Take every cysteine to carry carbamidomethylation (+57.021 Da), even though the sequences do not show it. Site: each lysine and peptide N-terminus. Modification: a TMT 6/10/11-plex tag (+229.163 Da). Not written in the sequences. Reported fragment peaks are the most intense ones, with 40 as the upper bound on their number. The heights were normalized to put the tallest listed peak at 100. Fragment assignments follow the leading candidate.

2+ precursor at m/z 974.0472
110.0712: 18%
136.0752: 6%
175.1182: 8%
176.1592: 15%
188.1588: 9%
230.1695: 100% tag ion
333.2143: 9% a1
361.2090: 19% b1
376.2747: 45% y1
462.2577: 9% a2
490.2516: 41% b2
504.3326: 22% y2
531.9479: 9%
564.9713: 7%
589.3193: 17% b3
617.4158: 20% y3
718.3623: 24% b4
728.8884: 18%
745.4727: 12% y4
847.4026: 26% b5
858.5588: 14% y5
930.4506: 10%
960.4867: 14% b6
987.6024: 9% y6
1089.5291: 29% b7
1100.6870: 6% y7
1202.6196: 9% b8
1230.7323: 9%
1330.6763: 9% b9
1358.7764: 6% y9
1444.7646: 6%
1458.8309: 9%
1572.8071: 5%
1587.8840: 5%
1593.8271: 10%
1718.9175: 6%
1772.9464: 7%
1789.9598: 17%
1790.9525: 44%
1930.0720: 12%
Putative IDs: {"MEVEELELQLQK": "99%"}
Monoisotopic mass: 1946.0800 Da | Precursor error: -0.1 ppm | Share of listed intensity explained: 65% | Backbone bonds with an ion: 11 of 11 | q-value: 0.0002 | Neutral mass: 1946.080 Da | Stretches of unproven order: none

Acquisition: Biological source: Nematostella vectensis. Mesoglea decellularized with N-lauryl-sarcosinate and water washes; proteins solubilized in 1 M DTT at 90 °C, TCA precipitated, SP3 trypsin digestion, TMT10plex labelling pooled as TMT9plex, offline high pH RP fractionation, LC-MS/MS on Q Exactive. Experimental condition: material: decellularized mesoglea (extracellular matrix). Enzyme used for proteolysis: trypsin. Data were collected on Q Exactive.